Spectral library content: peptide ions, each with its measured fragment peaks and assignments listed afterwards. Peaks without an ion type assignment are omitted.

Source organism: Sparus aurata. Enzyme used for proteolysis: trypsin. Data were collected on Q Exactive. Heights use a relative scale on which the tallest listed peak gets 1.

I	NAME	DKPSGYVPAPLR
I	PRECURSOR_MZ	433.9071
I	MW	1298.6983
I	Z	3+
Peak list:
m/z:136.075, y:0.54, id:imm. Y / m/z:175.118, y:0.34, id:y1 / m/z:226.117, y:0.09, id:b2-H2O / m/z:227.101, y:0.11, id:b2-NH3 / m/z:277.175, y:0.24, id:y5^2 /
m/z:368.227, y:0.11, id:y3-NH3 / m/z:385.253, y:0.37, id:y3 / m/z:405.174, y:0.16, id:PSGY internal / m/z:456.290, y:0.16, id:y4 / m/z:553.342, y:1.00, id:y5 /
m/z:648.294, y:0.24, id:b6 / m/z:959.534, y:0.19, id:y9
P(correct): 99%

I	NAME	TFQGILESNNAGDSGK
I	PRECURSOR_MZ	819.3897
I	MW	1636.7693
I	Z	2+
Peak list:
m/z:120.080, y:0.23, id:imm. F / m/z:129.102, y:0.23, id:y1-H2O / m/z:130.086, y:0.11, id:y1-NH3 / m/z:147.112, y:0.17, id:y1 / m/z:171.112, y:0.05, id:GI internal /
m/z:186.086, y:0.26, id:QG internal / m/z:204.133, y:0.10, id:y2 / m/z:215.138, y:0.05, id:LE-CO internal / m/z:221.127, y:0.82, id:a2 / m/z:243.133, y:0.08, id:LE internal /
m/z:249.122, y:0.23, id:b2 / m/z:276.133, y:0.12, id:FQ internal / m/z:291.165, y:0.26, id:y3 / m/z:299.170, y:0.21, id:QGI internal / m/z:333.154, y:0.07, id:FQG internal /
m/z:359.170, y:0.06, id:b3-H2O / m/z:377.181, y:0.09, id:b3 / m/z:406.191, y:0.09, id:y4 / m/z:416.190, y:0.10, id:b4-H2O / m/z:434.201, y:0.30, id:b4 /
m/z:463.212, y:0.28, id:y5 / m/z:519.289, y:0.14, id:a5 / m/z:529.275, y:0.09, id:b5-H2O / m/z:534.248, y:0.18, id:y6 / m/z:547.285, y:0.09, id:b5 /
m/z:648.291, y:0.14, id:y7 / m/z:686.324, y:0.12, id:y14-H2O^2 / m/z:695.331, y:0.05, id:y14^2 / m/z:762.334, y:0.18, id:y8 / m/z:832.342, y:0.05, id:y9-NH3 /
m/z:849.365, y:0.68, id:y9 / m/z:960.395, y:0.13, id:y10-H2O / m/z:978.406, y:0.63, id:y10 / m/z:1074.466, y:0.10, id:y11-NH3 / m/z:1091.490, y:1.00, id:y11 /
m/z:1204.577, y:0.13, id:y12 / m/z:1244.573, y:0.06, id:y13-NH3 / m/z:1261.596, y:0.46, id:y13 / m/z:1372.631, y:0.10, id:y14-NH3 / m/z:1389.655, y:0.06, id:y14
P(correct): 99%

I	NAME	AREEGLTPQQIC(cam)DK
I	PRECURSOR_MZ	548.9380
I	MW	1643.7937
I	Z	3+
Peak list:
m/z:129.102, y:0.79, id:y1-H2O / m/z:130.086, y:0.37, id:y1-NH3 / m/z:147.112, y:0.56, id:y1 / m/z:354.176, y:0.29, id:PQQ internal / m/z:379.193, y:0.30, id:b7^2 /
m/z:422.168, y:0.51, id:y3 / m/z:436.200, y:0.29, id:y7-NH3^2 / m/z:444.713, y:0.96, id:y7^2 / m/z:535.251, y:0.43, id:y4 / m/z:543.248, y:0.67, id:b5 /
m/z:628.337, y:0.53, id:a6 / m/z:646.282, y:0.29, id:y5-NH3 / m/z:656.332, y:1.00, id:b6 / m/z:663.309, y:0.51, id:y5 / m/z:729.387, y:0.41, id:a7 /
m/z:739.368, y:0.47, id:b7-H2O / m/z:757.378, y:0.89, id:b7 / m/z:774.343, y:0.39, id:y6-NH3 / m/z:888.418, y:0.95, id:y7
P(correct): 99%

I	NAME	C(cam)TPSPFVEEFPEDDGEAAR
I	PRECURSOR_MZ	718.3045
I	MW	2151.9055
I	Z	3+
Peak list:
m/z:175.118, y:0.40, id:y1 / m/z:317.193, y:0.10, id:y3 / m/z:342.127, y:0.15, id:PED internal / m/z:429.212, y:0.11, id:y4-NH3 / m/z:480.204, y:0.44, id:y9^2 /
m/z:503.254, y:0.25, id:y5 / m/z:618.282, y:0.26, id:y6 / m/z:690.291, y:0.12, id:b6 / m/z:733.306, y:0.22, id:y7 / m/z:862.348, y:0.30, id:y8 /
m/z:959.400, y:1.00, id:y9 / m/z:1106.473, y:0.17, id:y10
P(correct): 90%